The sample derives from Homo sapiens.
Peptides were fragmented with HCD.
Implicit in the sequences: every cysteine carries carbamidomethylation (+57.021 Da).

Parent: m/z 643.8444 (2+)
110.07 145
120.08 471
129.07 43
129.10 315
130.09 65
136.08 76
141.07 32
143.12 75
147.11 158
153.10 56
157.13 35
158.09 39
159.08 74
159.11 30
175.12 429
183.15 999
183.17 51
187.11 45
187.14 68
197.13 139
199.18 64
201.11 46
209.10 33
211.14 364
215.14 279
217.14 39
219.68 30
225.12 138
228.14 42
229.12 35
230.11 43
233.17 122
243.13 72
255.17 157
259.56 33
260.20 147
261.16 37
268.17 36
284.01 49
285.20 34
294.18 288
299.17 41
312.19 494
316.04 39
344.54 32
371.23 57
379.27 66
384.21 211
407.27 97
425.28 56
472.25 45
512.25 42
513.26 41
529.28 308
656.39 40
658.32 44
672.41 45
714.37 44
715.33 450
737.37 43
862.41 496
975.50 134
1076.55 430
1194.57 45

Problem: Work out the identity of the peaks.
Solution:
175.12 → y1
472.25 → y4
529.28 → y5
658.32 → y6
715.33 → y7
862.41 → y8
975.50 → y9
1076.55 → y10
211.14 → b2
312.19 → b3
425.28 → b4
158.09 → y1-NH3
512.25 → y5-NH3
294.18 → b3-H2O
407.27 → b4-H2O
183.15 → a2
187.14 → int. IT-CO
197.13 → int. IT-H2O
215.14 → int. IT
233.17 → int. LF-CO
261.16 → int. LF
120.08 → imm F

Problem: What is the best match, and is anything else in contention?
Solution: PITLFGEGPAER (confidence 0.99)